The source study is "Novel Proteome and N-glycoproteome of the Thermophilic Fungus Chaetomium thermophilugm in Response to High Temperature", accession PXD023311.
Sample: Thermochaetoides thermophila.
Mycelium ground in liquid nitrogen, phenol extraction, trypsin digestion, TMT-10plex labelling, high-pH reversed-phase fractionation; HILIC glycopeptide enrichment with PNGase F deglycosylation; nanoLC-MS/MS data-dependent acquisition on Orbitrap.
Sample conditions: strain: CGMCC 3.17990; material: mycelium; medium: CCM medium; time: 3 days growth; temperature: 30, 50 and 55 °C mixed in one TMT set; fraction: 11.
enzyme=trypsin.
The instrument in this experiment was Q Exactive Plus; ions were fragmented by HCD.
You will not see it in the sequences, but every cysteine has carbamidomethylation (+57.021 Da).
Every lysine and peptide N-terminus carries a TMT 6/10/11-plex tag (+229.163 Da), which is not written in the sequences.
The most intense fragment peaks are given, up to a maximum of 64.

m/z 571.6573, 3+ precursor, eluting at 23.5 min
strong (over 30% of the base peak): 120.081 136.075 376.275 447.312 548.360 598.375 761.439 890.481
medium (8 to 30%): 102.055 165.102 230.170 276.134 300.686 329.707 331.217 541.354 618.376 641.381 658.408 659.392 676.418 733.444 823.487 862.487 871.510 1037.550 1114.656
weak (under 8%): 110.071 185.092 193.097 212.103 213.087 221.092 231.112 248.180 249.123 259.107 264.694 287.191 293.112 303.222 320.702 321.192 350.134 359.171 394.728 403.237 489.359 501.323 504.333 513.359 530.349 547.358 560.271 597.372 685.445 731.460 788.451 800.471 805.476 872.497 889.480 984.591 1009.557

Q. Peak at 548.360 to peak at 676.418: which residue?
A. The residue mass of glutamine (Q) is 128.059, which matches the gap of 128.058.

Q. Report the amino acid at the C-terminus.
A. Lysine (K).

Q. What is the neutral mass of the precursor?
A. Multiplying (m/z − 1.00728) by 3 gives a neutral mass of 1711.950 Da.

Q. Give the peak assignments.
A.
102.055  E immonium
120.081  F immonium
136.075  Y immonium
193.097  int GY-CO
221.092  int GY
230.170  cleaved tag
276.134  int FQ
293.112  int YE
303.222  a1
329.707  y4-H2O(2+)
331.217  b1
350.134  int GYE
376.275  y1
403.237  y5-H2O(2+)
447.312  y2
513.359  a3
530.349  y3-H2O
541.354  b3
548.360  y3
560.271  int PLGYE
598.375  b4
658.408  y4-H2O
659.392  y4-NH3
676.418  y4
733.444  a5
761.439  b5
805.476  y5-H2O
823.487  y5
862.487  a6
890.481  b6
1009.557  a7
1037.550  b7

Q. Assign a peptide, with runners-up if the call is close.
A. TPLGYEFQTAK (confidence 99%)

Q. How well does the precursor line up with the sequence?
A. m/z (calc) = 571.6590; error = -2.9 ppm.

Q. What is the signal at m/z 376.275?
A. Identity of m/z 376.275: y1 - the last residue (K), charge 1+.